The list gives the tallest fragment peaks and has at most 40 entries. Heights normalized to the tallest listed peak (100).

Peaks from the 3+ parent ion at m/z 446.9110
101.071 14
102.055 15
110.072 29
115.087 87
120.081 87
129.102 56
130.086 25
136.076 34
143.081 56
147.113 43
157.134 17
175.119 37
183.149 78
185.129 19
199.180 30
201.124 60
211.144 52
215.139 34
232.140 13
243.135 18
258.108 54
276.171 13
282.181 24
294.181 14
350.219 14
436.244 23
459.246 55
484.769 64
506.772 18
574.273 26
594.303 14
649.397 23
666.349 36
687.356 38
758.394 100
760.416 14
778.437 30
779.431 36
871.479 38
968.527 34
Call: AADLPLAIDHFR - confident, 99%
PTMs: none; Formula: C61H95N17O17; Calculated monoisotopic mass: 1337.7092 Da; Precursor mass error: +1.5 ppm; Matched intensity: 62%; Backbone bonds with an ion: 9 of 11; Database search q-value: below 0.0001; Source protein: Aldehyde dehydrogenase (CJ263_02850, A0A223V1Z8); Neutral mass: 1337.711 Da; Residues the ladder does not order: H10-F11
Assignments: {"110.072": "imm(H)", "115.087": "a2", "120.081": "imm(F)", "143.081": "b2", "157.134": "LA-CO internal", "175.119": "y1", "183.149": "LP-CO internal", "185.129": "LA internal", "211.144": "LP internal", "258.108": "b3", "282.181": "PLA internal", "436.244": "y7²⁺", "459.246": "y3", "484.769": "y8²⁺", "574.273": "y4", "687.356": "y5", "758.394": "y6", "871.479": "y7", "968.527": "y8"}

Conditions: Organism of origin: Maribacter sp. MAR_2009_72. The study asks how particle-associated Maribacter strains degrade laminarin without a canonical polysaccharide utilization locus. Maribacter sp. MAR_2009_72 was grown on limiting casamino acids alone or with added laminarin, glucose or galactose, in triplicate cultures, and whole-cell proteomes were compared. Conditions of this sample: strain: MAR_2009_72 (DSM 29384); material: cells; medium: HaHa_100V with 0.3 g/L casamino acids; treatment: galactose; dose: 2 g/L; time: harvest at OD600 0.25. Peptides were produced with trypsin as the protease. How were the spectra acquired? On Q Exactive HF, using HCD.